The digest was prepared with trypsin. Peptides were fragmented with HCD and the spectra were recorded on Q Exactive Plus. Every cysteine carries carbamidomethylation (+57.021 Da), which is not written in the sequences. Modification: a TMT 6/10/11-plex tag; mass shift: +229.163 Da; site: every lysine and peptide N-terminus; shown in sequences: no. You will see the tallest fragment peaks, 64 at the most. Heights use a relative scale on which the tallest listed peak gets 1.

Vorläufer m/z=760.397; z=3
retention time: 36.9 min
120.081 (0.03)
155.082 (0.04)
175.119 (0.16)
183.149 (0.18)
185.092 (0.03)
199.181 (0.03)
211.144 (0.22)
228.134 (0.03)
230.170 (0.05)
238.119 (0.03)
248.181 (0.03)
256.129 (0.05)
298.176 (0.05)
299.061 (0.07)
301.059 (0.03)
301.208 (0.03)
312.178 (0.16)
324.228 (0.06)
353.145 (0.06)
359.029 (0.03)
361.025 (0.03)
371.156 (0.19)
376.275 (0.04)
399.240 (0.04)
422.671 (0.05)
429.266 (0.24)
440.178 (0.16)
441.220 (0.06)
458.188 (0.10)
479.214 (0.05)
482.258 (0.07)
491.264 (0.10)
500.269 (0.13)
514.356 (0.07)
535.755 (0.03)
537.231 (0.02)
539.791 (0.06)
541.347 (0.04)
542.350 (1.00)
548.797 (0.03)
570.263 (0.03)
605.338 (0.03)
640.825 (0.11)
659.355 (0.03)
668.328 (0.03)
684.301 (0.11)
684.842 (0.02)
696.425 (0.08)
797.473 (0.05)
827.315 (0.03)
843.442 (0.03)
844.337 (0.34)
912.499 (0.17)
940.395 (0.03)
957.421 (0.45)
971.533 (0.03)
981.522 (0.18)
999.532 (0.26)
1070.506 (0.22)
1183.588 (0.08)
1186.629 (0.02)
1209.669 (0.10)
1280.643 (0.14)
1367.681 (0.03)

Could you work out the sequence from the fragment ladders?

Precursor neutral mass is 2278.169 Da (m/z 760.397, charge state 3+).

y series read C-terminus first; origin at water plus a proton (19.018):
y1 175.119: +156.101 = R
y2 312.178: +137.059 = H
y3 441.220: +129.042 = E
y4 570.263: +129.043 = E
y5 684.301: +114.038 = N
y6 844.337: +160.036 = C(+57.02)
y7 957.421: +113.084 = L/I
y8 1070.506: +113.085 = L/I
y9 1183.588: +113.082 = L/I
y10 1280.643: +97.055 = P
y11 1367.681: +87.038 = S
Beyond the last y ion, up to the whole peptide (MH+): 911.50 = residues not identified by this step

b ions, from the N-terminus, starting at a proton (1.007):
b1 301.208: +300.201 = A with the terminal +229.16
b ion 429.266: +128.058 = a gap that could be Q, or A + G
b ion 542.350: +113.084 = L/I
b ion 696.425: +154.075 = a gap that could be G + P
b ion 797.473: +101.048 = T
b ion 912.499: +115.026 = D
b ion 999.532: +87.033 = S
b ion 1209.669: +210.137 = a gap that could be L/I + P

From these steps alone: A<128.058>L<154.075>TDSPLLLCNEEHR. L stands for leucine or isoleucine, which have the same mass.

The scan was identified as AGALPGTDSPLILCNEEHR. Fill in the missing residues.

Gap 128.058 -> GA (128.059)
Gap 154.075 -> PG (154.074)
Calculated mass 2278.158 Da; observed 2278.169 Da.

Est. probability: 99%
Explained peaks: {"internal PG": 155.082, "y1": 175.119, "internal LP-CO": 183.149, "internal SP": 185.092, "internal LP": 211.144, "cleaved tag": 230.170, "internal PGT-H2O": 238.119, "internal PGT": 256.129, "internal SPL": 298.176, "b1": 301.208, "y2": 312.178, "internal PLI": 324.228, "internal PGTD": 371.156, "y6++": 422.671, "b3": 429.266, "y3": 441.220, "internal PGTDS": 458.188, "y7++": 479.214, "a4": 514.356, "y8++": 535.755, "b4": 542.350, "y4": 570.263, "y10++": 640.825, "y5": 684.301, "b6": 696.425, "b7": 797.473, "y6-NH3": 827.315, "y6": 844.337, "b8": 912.499, "y7-NH3": 940.395, "y7": 957.421, "a9": 971.533, "b9-H2O": 981.522, "b9": 999.532, "y8": 1070.506, "y9": 1183.588, "b11": 1209.669, "y10": 1280.643, "y11": 1367.681}